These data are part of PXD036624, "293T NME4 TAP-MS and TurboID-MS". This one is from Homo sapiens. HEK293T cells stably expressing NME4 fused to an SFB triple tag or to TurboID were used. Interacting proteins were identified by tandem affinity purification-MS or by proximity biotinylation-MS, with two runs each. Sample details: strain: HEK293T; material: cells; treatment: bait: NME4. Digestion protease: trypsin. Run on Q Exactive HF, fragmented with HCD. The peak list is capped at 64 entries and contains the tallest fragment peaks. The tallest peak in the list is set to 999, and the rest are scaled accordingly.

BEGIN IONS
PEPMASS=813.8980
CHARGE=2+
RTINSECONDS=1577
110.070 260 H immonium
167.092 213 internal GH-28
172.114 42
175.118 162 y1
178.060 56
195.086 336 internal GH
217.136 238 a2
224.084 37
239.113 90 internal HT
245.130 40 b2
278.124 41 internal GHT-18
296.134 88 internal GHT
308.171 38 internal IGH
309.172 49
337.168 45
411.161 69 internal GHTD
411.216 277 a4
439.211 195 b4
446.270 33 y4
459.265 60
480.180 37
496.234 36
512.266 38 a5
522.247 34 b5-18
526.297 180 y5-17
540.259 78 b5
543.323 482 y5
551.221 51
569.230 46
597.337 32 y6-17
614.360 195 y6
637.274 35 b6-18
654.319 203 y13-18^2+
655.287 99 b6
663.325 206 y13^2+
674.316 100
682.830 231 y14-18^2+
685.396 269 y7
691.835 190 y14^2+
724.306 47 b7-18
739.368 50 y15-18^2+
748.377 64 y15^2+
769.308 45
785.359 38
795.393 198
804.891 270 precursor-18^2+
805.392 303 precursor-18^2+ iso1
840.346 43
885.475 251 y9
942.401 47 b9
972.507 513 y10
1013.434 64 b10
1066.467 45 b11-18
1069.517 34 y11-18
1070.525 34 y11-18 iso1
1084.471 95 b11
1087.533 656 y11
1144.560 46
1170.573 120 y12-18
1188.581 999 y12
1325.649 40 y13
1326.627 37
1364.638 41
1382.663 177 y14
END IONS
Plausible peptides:
* MIGHTDSAEAAPGTIR	very strong, 99%
Modified residues: none | Monoisotopic mass: 1625.7832 Da | Backbone bonds with an ion: 12 of 15 | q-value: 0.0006 | Source protein: Nucleoside diphosphate kinase, mitochondrial (NME4, O00746) | Protein's organism: Homo sapiens | Neutral mass: 1625.781 Da | Order not shown by the fragments: A8-E9, G13-I15